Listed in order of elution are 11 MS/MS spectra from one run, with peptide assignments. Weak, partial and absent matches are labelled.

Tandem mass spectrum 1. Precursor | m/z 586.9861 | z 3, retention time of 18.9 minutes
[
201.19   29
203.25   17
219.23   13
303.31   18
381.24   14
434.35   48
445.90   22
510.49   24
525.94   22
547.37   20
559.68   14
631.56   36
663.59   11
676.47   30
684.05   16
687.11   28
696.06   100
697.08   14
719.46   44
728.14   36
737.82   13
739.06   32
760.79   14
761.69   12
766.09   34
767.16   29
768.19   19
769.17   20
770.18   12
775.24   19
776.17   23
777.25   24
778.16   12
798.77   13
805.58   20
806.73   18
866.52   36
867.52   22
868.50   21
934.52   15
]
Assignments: no assignments
Sequence: unidentified

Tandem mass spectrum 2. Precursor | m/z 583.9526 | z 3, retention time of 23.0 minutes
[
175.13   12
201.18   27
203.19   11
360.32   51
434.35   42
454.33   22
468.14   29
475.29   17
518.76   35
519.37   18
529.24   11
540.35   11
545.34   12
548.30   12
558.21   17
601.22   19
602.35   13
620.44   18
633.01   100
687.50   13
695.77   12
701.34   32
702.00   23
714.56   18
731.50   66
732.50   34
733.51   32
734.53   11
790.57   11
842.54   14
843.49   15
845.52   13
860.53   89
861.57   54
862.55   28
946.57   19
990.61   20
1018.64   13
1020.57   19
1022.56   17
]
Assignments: {"175.13": "y1", "529.24": "b4", "731.50": "b13(2+)"}
Sequence: [Acetyl]-MLEIDWLLSSGSSGGR, probability 0.25

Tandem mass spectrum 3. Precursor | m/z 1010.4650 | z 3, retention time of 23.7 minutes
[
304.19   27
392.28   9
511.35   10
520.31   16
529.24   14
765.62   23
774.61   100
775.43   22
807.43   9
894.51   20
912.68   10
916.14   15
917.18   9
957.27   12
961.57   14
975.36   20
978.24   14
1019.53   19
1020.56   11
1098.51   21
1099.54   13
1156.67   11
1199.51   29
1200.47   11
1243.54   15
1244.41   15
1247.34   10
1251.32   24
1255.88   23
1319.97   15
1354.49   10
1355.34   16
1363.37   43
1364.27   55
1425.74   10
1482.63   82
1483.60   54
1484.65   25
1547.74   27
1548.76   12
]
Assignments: {"304.19": "y2", "520.31": "y4", "807.43": "y7", "894.51": "y8", "1098.51": "y10", "1199.51": "y11", "1425.74": "y13", "1482.63": "y14", "1251.32": "y23(2+)", "1319.97": "y24(2+)", "392.28": "b1", "529.24": "b2", "1547.74": "b11", "774.61": "b11(2+)", "916.14": "b14(2+)", "1255.88": "b21(2+)", "1363.37": "b23(2+)", "511.35": "b2-H2O", "765.62": "b19(3+) or b11-H2O(2+)", "1099.54": "y10+i", "1200.47": "y11+i", "1483.60": "y14+i", "1548.76": "b11+i"}
Sequence: [iTRAQ8plex]-SHPNRTYGNTDGPETGFSATDTDER, probability 0.90
Mods: an iTRAQ 8-plex tag on the N-terminus; Formula: C118[13C]7H189N38[15N]O49; Share of listed intensity explained: 68%; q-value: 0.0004; From protein: Cyclin-dependent kinase 12 (Cdk12, Q3MJK5)

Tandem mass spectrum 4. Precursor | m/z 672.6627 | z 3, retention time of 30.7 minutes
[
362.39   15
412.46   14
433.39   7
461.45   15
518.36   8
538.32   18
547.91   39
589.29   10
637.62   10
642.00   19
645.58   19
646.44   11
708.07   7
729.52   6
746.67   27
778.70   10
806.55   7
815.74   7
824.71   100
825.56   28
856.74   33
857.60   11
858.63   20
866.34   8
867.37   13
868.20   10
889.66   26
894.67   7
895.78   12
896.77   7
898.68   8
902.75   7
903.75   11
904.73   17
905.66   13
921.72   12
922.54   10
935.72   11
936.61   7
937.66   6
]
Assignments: {"538.32": "y4", "412.46": "y6(2+)", "547.91": "y9(2+)", "778.70": "y14(2+)", "362.39": "b1", "461.45": "b2", "518.36": "b3", "589.29": "b4", "856.74": "b14(2+)", "921.72": "b15(2+)", "806.55": "y6-NH3"}
Sequence: [iTRAQ8plex]-GVGAGM[Oxidation]EAAERESFER, probability 0.90
Mods: an iTRAQ 8-plex tag on the N-terminus and oxidation on M6; Formula: C76[13C]7H134N25[15N]O30S; Share of listed intensity explained: 29%; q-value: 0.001; From protein: Huntingtin interacting protein 1 (Hip1, A0A8I6GA90)

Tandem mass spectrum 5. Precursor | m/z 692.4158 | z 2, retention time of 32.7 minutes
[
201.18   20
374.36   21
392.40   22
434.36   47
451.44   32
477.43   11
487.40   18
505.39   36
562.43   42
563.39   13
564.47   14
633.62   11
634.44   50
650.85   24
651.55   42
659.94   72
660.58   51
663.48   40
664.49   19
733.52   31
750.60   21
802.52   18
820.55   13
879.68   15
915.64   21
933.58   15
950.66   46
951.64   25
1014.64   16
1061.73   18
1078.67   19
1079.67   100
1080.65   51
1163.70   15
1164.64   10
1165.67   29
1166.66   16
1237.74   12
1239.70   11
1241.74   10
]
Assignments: {"451.44": "y1", "564.47": "y2", "651.55": "y3", "750.60": "y4", "879.68": "y5", "950.66": "y6", "434.36": "b1", "505.39": "b2", "634.44": "b3", "733.52": "b4", "820.55": "b5", "933.58": "b6", "487.40": "b2-H2O", "802.52": "b5-H2O", "915.64": "b6-H2O", "477.43": "a2", "951.64": "y6+i"}
Sequence: [iTRAQ8plex]-EAEVSLK[iTRAQ8plex], probability 0.95
Mods: an iTRAQ 8-plex tag on the N-terminus and an iTRAQ 8-plex tag on K7; Formula: C47[13C]14H106N14[15N]2O19; Share of listed intensity explained: 41%; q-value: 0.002

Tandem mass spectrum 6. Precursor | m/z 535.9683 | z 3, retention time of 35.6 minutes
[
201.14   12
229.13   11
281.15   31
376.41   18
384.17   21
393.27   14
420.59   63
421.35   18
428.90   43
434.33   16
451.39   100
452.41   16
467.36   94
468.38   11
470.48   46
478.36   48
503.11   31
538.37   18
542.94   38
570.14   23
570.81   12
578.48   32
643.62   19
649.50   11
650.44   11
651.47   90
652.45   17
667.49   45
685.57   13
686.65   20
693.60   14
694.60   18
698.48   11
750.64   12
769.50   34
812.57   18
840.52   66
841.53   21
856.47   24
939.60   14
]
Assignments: no assignments
Sequence: no confident match

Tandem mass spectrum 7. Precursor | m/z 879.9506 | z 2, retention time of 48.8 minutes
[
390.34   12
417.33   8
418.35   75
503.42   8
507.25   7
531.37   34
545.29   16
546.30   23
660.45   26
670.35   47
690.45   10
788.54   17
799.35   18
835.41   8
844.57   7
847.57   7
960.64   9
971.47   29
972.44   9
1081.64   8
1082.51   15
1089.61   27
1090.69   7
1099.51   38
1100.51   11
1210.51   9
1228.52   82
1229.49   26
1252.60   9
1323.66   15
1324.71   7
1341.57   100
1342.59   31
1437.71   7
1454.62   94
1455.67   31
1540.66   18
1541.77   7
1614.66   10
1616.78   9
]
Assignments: {"507.25": "y4", "670.35": "y5", "799.35": "y6", "971.47": "y8", "1099.51": "y9", "1228.52": "y10", "1341.57": "y11", "418.35": "b1", "531.37": "b2", "660.45": "b3", "788.54": "b4", "960.64": "b6", "1089.61": "b7", "1252.60": "b8", "1081.64": "y9-H2O", "1082.51": "y9-NH3", "1210.51": "y10-H2O", "390.34": "a1", "503.42": "a2", "1323.66": "b9 or y11-H2O", "972.44": "y8+i", "1090.69": "b7+i", "1100.51": "y9+i", "1229.49": "y10+i", "1342.59": "y11+i"}
Sequence: [iTRAQ8plex]-LIEQTAEYAC[Carbamidomethyl]TR, probability 0.99
Mods: an iTRAQ 8-plex tag on the N-terminus and carbamidomethylation on C10; Formula: C68[13C]7H123N20[15N]O25S; Share of listed intensity explained: 72%; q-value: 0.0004; From protein: Complex I assembly factor ACAD9, mitochondrial (Acad9, B1WC61)

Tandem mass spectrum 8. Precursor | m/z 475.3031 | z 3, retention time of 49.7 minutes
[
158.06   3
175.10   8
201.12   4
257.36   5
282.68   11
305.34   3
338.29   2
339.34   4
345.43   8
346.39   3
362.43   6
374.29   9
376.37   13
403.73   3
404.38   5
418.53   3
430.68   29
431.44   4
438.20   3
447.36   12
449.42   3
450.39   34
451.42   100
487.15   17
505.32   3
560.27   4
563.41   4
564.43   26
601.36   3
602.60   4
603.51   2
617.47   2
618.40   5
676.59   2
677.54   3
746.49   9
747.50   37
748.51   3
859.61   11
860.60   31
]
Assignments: {"451.42": "y1", "564.43": "y2", "282.68": "y2(2+)", "677.54": "y3", "339.34": "y3(2+)", "505.32": "b2", "618.40": "b3", "747.50": "b4", "374.29": "b4(2+)", "860.60": "b5", "430.68": "b5(2+)", "748.51": "b4+i"}
Sequence: [iTRAQ8plex]-EALELLK[iTRAQ8plex], probability 0.70; alternatively [iTRAQ8plex]-AIEELLK[iTRAQ8plex], probability 0.05

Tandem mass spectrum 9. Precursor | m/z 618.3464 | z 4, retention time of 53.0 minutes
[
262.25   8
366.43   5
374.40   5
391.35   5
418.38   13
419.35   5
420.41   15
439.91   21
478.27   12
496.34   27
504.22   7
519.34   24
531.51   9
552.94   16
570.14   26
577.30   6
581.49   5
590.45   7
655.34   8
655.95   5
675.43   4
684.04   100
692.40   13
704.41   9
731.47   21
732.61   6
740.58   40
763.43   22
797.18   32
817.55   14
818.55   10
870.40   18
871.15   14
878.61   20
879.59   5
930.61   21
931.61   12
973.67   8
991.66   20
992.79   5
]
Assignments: {"391.35": "y3", "478.27": "y4", "577.30": "y5", "692.40": "y6", "763.43": "y7", "655.34": "y9(2+)", "684.04": "y10(2+)", "740.58": "y11(2+)", "797.18": "y12(2+)", "870.40": "y13(2+)", "420.41": "b1", "519.34": "b2", "731.47": "b4", "366.43": "b4(2+)", "878.61": "b5", "439.91": "b5(2+)", "991.66": "b6", "496.34": "b6(2+)", "552.94": "b7(2+)", "581.49": "b8(2+)", "973.67": "b6-H2O", "590.45": "a3", "732.61": "b4+i", "879.59": "b5+i", "992.79": "b6+i"}
Sequence: [iTRAQ8plex]-DVVIM[Oxidation]LLGNK[iTRAQ8plex]ADVSSER, probability 0.99
Mods: an iTRAQ 8-plex tag on the N-terminus, oxidation on M5 and an iTRAQ 8-plex tag on K10; Formula: C92[13C]14H184N28[15N]2O34S; Share of listed intensity explained: 74%; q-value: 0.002; From protein: small monomeric GTPase (Rab37, A0A8I6ALE4)

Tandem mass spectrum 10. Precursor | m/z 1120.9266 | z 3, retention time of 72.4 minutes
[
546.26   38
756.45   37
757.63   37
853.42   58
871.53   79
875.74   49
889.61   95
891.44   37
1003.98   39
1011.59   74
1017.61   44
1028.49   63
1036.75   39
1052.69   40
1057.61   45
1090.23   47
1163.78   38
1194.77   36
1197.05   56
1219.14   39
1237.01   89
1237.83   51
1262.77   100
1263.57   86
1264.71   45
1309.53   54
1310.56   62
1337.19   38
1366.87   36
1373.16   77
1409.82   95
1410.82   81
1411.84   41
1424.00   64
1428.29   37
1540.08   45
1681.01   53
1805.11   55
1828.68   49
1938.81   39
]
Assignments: {"889.61": "y8", "1017.61": "y9", "871.53": "y15(2+)", "875.74": "b6", "1262.77": "b10", "1409.82": "b11", "1237.01": "b20(2+)", "1163.78": "y21(2+) or b9", "1410.82": "b11+i"}
Sequence: [iTRAQ8plex]-ASLAVEC[Carbamidomethyl]GAVFPLLEQLLQQPSSPSC[Carbamidomethyl]VR, probability 0.75

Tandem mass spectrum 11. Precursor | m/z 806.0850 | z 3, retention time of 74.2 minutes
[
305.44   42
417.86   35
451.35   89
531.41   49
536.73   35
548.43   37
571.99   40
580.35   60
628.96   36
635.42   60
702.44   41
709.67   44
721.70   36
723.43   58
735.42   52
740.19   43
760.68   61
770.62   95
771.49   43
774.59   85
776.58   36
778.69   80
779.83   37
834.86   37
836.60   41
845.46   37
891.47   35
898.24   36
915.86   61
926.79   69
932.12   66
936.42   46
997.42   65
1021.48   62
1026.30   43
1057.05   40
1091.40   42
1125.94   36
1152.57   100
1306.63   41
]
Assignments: no assignments
Sequence: not identified

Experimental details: This sample is of Rattus rattus origin. Rat INS-1E insulinoma cells were treated with palmitate or thapsigargin over a time course (0, 4, 16, 24 h) in biological duplicate, each set labelled with iTRAQ 8-plex. The study maps the beta-cell proteome response to lipotoxicity and ER stress. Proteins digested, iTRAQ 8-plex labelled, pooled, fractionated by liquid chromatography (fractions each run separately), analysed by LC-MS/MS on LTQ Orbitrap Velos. The sample: material: INS-1E insulinoma cells; strain: INS-1E. Proteins were cut into peptides with trypsin. The instrument was LTQ Orbitrap Velos, and the fragmentation method was CID. Fragment tolerance: 0.5 m/z.